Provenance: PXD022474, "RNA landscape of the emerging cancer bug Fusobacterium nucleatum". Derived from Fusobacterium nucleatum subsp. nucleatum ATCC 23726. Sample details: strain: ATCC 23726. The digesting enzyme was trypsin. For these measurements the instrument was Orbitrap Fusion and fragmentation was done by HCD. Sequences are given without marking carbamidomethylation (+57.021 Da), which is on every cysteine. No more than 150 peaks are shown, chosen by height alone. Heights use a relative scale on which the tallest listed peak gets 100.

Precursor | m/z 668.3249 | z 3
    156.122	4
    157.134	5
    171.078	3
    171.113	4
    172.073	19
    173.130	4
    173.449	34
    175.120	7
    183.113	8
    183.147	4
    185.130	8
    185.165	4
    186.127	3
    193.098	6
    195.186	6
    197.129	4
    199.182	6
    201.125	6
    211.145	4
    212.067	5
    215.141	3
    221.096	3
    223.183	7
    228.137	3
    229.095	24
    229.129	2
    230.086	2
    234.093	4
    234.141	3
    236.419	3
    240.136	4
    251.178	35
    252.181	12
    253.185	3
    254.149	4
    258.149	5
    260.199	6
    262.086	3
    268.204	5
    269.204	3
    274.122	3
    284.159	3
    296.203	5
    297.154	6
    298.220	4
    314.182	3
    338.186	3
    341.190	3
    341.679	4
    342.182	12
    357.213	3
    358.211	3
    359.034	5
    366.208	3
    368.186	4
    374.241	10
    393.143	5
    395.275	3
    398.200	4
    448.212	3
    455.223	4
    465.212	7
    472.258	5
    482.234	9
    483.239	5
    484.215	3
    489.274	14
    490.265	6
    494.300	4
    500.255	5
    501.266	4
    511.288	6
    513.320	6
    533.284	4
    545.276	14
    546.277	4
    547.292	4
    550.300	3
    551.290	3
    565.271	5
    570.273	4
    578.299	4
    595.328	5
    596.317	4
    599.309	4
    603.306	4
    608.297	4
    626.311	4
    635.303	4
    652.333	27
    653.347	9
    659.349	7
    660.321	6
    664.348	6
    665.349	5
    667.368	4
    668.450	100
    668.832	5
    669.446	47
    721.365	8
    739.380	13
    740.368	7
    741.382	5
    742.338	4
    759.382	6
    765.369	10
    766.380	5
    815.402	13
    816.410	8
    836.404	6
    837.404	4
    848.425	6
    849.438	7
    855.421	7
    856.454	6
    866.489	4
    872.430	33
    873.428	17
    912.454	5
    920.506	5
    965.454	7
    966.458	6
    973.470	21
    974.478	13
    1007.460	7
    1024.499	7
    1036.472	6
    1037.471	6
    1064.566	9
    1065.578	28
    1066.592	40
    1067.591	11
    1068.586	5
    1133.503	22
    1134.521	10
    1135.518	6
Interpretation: NGGLGTISGICTGYYDNLK
P(correct): 0.99
Close rivals: -
Error: +3.1 ppm | Share of listed intensity explained: 29% | Bonds covered: 12 of 18 | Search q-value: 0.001 | Organism: Fusobacterium nucleatum | Neutral mass: 2001.953 Da
Peak labels:
| m/z | ion |
|---|---|
| 260.199 | y2+ |
| 374.241 | y3+ |
| 489.274 | y4+ |
| 652.333 | y5+ |
| 815.402 | y6+ |
| 872.430 | y7+ |
| 973.470 | y8+ |
| 1133.503 | y9+ |
| 172.073 | b2+ |
| 229.095 | b3+ |
| 342.182 | b4+ |
| 500.255 | b6+ |
| 357.213 | y3-NH3+ |
| 635.303 | y5-NH3+ |
| 212.067 | b3-NH3+ |
| 482.234 | b6-H2O+ |
| 595.328 | b7-H2O+ |
| 596.317 | b7-NH3+ |
| 739.380 | b9-H2O+ |
| 740.368 | b9-NH3+ |
| 314.182 | a4+ |
| 472.258 | a6+ |
| 228.137 | internal GGL |
| 240.136 | internal ISG-H2O |
| 258.149 | internal ISG |
| 393.143 | internal YDN |
| 483.239 | b6-H2O+ iso1 |
| 816.410 | y6+ iso1 |
| 873.428 | y7+ iso1 |
| 974.478 | y8+ iso1 |